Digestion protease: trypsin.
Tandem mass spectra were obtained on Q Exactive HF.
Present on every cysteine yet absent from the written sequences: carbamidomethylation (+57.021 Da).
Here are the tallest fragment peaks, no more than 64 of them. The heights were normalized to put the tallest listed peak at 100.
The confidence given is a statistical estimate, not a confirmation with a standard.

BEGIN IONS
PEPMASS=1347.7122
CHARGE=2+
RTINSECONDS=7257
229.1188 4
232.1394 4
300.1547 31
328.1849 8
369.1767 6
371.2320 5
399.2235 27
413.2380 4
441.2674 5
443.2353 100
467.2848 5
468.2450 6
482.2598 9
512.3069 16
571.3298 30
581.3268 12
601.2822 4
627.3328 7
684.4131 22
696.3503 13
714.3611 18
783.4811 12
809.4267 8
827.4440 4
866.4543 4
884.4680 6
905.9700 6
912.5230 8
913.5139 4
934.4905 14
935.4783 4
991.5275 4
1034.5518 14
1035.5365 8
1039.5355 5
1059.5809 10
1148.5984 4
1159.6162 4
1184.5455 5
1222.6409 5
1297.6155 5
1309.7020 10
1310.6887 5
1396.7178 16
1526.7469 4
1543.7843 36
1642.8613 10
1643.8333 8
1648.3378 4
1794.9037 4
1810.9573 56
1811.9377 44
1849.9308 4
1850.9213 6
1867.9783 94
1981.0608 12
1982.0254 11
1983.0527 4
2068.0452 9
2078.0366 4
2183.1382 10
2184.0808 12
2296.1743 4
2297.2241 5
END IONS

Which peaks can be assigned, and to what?
* 229.1188 = int DI
* 232.1394 = y2
* 300.1547 = b3
* 328.1849 = int DIV
* 399.2235 = b4
* 441.2674 = int DIVL
* 443.2353 = y4
* 512.3069 = b5
* 571.3298 = y5
* 627.3328 = b6
* 684.4131 = y6
* 696.3503 = b7-H2O
* 714.3611 = b7
* 783.4811 = y7
* 809.4267 = b8-H2O
* 827.4440 = b8
* 866.4543 = b9-H2O
* 884.4680 = b9
* 905.9700 = y16++
* 912.5230 = y8
* 934.4905 = y17++
* 1034.5518 = y19++
* 1059.5809 = y9
* 1148.5984 = y21++
* 1222.6409 = y10
* 1309.7020 = y11
* 1396.7178 = y12
* 1526.7469 = y13-NH3
* 1543.7843 = y13
* 1642.8613 = y14
* 1810.9573 = y16
* 1849.9308 = y17-H2O
* 1850.9213 = y17-NH3
* 1867.9783 = y17
* 1981.0608 = y18
* 2068.0452 = y19
* 2183.1382 = y20
* 2296.1743 = y21

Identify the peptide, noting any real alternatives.
ADIVLDSIGPAVFSSYFEVLKPNGR (very strong, 99%)

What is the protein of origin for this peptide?
Oxidoreductase (BATR1942_07305, A0ABN3Z8R7), residues 222 to 246.

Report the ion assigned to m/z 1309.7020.
For m/z 1309.7020, the assignment is y11: the last 11 residues (SYFEVLKPNGR), charge 1+.

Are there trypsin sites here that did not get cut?
The peptide contains none.

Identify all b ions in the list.
b3, b4, b5, b6, b7, b8 and b9.